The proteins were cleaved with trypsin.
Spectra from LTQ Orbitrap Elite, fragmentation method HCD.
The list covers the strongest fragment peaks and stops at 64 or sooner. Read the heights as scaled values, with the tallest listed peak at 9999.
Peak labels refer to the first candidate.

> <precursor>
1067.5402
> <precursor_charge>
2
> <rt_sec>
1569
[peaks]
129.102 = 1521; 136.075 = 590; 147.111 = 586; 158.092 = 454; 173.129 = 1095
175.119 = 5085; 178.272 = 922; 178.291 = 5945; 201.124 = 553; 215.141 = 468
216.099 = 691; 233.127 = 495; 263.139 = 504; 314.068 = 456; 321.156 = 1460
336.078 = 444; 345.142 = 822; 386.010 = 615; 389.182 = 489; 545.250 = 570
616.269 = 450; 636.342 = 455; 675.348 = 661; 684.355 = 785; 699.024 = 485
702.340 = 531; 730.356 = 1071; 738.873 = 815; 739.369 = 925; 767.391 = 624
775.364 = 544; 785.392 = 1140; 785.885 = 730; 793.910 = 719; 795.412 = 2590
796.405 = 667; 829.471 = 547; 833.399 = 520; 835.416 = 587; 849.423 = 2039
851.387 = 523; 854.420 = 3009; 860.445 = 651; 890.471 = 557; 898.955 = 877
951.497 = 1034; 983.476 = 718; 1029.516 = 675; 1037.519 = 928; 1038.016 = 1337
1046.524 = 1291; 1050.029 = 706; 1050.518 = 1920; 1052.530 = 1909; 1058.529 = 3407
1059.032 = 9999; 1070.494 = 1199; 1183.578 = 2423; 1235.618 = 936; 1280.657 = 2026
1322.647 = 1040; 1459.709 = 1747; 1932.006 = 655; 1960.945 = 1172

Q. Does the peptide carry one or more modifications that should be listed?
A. Modifications to report: none.

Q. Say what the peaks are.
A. p-NH3++ 1059.032 | y1 175.119 | p-H2O++ 1058.529 | y7 854.420 | b7 795.412 | y10 1183.578 | b15++ 849.423 | b11 1280.657 | y12-NH3 1459.709 | y2-NH3 321.156 | y9 1070.494 | b14++ 785.392 | a2 173.129 | y12-NH3++ 730.356 | y11-NH3 1322.647 | b8 951.497 | y12++ iso1 739.369 | b16++ 898.955 | int(SQE) 345.142 | y12++ 738.873 | b12++ 684.355 | y8 983.476 | int(SQ) 216.099 | b12-H2O++ 675.348 | y6 767.391 | Y immonium 136.075 | b5 545.250 | b2 201.124 | int(VY) 263.139 | y5 636.342 | y1-NH3 158.092

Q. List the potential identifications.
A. SLSQEIHRLSESMAQVYR - 0.99

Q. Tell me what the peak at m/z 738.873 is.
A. m/z 738.873 represents y12++, namely the last 12 residues (HRLSESMAQVYR), charge 2+.

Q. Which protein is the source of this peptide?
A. Tudor domain-containing protein 6 (Tdrd6, P61407), residues 270 to 287.

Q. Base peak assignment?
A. Identity of m/z 1059.032: p-NH3++ - the whole peptide after loss of ammonia.